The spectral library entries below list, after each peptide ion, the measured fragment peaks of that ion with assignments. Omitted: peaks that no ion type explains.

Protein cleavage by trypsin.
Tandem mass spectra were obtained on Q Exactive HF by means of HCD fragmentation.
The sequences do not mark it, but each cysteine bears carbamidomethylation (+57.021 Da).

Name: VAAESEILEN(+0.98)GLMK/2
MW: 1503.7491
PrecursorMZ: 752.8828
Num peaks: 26
129.103 16 y(1)-H2O
143.081 13 int. AA
143.118 49 a(2)
147.113 16 y(1)
171.113 100 b(2)
201.086 21 int. AE
215.139 14 int. EI-CO
217.082 16 int. ES
242.151 72 b(3)
243.134 16 int. EI
272.124 19 int. AAE
278.152 17 y(2)
343.199 17 a(4)
371.194 20 b(4)
440.209 14 b(5)-H2O
448.257 25 y(4)
563.283 59 y(5)
569.257 16 b(6)-H2O
692.330 55 y(6)
805.411 89 y(7)
918.495 74 y(8)
1047.528 21 y(9)
1134.575 92 y(10)
1263.621 18 y(11)
1334.656 26 y(12)
1405.712 14 y(13)
Match probability: 99%

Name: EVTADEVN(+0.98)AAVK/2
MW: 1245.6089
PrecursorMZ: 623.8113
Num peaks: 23
102.056 7 a(1)
129.102 25 y(1)-H2O
130.087 10 y(1)-NH3
145.097 22 int. TA-CO
147.113 26 y(1)
173.093 19 int. TA
201.123 100 a(2)
211.108 9 b(2)-H2O
229.118 29 b(2)
246.179 6 y(2)
288.119 27 int. TAD
312.155 44 b(3)-H2O
317.218 9 y(3)
330.169 8 b(3)
383.188 7 b(4)-H2O
388.256 11 y(4)
503.284 39 y(5)
602.349 30 y(6)
713.384 7 y(7)-H2O
731.389 36 y(7)
846.419 66 y(8)
917.461 36 y(9)
1018.506 76 y(10)
Match probability: 99%

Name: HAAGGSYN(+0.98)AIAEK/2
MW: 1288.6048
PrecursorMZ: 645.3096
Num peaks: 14
102.055 9 imm E
110.072 48 imm H
129.102 12 y(1)-H2O
130.087 8 y(1)-NH3
147.113 11 y(1)
181.109 29 a(2)
209.104 100 b(2)
280.140 11 b(3)
347.192 15 y(3)
460.279 14 y(4)
531.315 15 y(5)
1010.480 12 y(10)
1081.522 50 y(11)
1152.535 31 y(12)
Match probability: 95%